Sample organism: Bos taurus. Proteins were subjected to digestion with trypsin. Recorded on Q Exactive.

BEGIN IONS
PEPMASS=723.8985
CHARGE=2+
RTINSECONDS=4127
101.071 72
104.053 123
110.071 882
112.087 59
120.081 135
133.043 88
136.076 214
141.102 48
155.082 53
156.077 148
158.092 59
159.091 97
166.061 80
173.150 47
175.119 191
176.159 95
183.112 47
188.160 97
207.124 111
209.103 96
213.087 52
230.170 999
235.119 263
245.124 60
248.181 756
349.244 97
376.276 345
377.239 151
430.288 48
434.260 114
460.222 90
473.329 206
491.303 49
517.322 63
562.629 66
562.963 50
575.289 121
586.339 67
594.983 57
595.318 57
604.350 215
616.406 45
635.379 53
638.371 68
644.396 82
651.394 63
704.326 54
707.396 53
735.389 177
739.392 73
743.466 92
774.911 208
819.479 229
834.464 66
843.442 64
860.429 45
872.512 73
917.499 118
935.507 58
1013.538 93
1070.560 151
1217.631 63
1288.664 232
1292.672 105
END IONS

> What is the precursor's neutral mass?
It is 1445.782 Da, since (m/z − 1.00728) × 2 gives that value.

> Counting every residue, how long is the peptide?
The peptide is 11 residues long.

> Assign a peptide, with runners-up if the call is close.
  [TMT6plex]-FGPLVEQGQSR (prob. 99%)

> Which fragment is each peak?
101.07 [imm. Q]; 112.09 [imm. R-NH3]; 120.08 [imm. F]; 158.09 [y1-NH3]; 175.12 [y1]; 230.17 [intact tag]; 245.12 [y2-NH3]; 349.24 [a1]; 377.24 [b1]; 434.26 [b2]; 575.29 [y5]; 616.41 [a4]; 644.40 [b4]; 704.33 [y6]; 743.47 [b5]; 872.51 [b6]; 1013.54 [y9]; 1070.56 [y10]